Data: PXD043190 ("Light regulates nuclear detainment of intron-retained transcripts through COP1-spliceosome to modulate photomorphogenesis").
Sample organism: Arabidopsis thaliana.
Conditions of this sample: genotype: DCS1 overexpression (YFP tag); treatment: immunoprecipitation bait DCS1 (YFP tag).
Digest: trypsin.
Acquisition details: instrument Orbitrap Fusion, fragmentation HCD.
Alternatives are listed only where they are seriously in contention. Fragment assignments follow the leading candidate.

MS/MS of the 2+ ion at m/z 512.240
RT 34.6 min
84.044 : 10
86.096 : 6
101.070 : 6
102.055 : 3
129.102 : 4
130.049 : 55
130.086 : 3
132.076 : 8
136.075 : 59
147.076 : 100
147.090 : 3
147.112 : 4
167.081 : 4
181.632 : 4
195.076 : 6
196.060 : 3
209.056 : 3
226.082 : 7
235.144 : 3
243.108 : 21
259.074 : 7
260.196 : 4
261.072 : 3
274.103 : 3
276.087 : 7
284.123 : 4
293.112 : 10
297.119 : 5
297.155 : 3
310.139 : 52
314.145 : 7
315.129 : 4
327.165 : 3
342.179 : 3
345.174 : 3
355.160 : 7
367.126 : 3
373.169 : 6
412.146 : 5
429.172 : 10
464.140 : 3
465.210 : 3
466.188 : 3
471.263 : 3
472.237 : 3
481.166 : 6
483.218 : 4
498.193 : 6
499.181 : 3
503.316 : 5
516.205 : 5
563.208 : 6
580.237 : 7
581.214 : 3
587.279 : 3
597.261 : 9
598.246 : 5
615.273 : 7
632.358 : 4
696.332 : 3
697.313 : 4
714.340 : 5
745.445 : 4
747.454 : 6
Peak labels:
147.076  y1
310.139  y2
243.108  b2
314.145  b3
429.172  b4
516.205  b5
615.273  b6
714.340  b7
130.049  y1-17
293.112  y2-17
226.082  b2-17
297.119  b3-17
412.146  b4-17
498.193  b5-18
499.181  b5-17
597.261  b6-18
598.246  b6-17
696.332  b7-18
697.313  b7-17
587.279  a6
274.103  ADS internal
315.129  QAD internal
373.169  ADSV internal
84.044  immonium Q-17
101.070  immonium Q
136.075  immonium Y
Potential peptides:
  NQADSVVYQ | 99%
Mods: none
Formula: C43H66N12O17
Backbone bonds with an ion: 7 of 8
Precursor neutral mass: 1022.465 Da
Termini: one end was not made by the enzyme
Order not shown by the fragments: N1-Q2